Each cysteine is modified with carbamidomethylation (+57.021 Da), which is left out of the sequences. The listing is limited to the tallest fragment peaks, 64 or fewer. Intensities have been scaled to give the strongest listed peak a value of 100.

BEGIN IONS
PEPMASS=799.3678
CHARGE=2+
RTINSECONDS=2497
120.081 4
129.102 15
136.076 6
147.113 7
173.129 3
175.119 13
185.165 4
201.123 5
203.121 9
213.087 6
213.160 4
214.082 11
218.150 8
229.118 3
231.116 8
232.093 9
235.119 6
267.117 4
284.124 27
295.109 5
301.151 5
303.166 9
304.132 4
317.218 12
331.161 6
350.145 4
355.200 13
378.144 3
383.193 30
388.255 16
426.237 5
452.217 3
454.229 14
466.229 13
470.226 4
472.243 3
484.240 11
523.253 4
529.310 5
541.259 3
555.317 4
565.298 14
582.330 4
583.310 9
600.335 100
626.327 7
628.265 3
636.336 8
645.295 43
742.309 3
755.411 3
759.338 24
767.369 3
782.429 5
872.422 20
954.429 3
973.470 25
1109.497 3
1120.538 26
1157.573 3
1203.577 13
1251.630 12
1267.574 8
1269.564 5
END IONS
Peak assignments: y6 = 645.295 | y10 = 1120.538 | y9 = 973.470 | y7 = 759.338 | y8 = 872.422 | y11-CH4SO = 1203.577 | y1 = 175.119 | b3-H2O = 214.082 | a4 = 303.166 | b3 = 232.093 | y11 = 1267.574 | b4 = 331.161 | internal-TLNP = 426.237 | internal-GVM[+15.9949] = 304.132 | imm. F = 120.081 | y6-NH3 = 628.265 | y7-NH3 = 742.309 | p-CH4SO 2+ = 767.369
Candidate peptides:
1) SSGVM[+15.9949]FTLNPSNGDR, probability 0.99
Calculated monoisotopic mass: 1596.7202 Da
Mass error: +0.5 ppm
Intensity explained: 34%
Measured neutral mass: 1596.721 Da
Order taken from the database: S1-G3, P10-D14

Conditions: Conditions of this sample: organism: Metallosphaera javensis and Candidatus Micrarchaeota ARM-1; material: whole cells; treatment: co-culture with symbiont ARM-1. Enzyme: trypsin. The measurements used Orbitrap Exploris 480 as the mass spectrometer and HCD for fragmentation.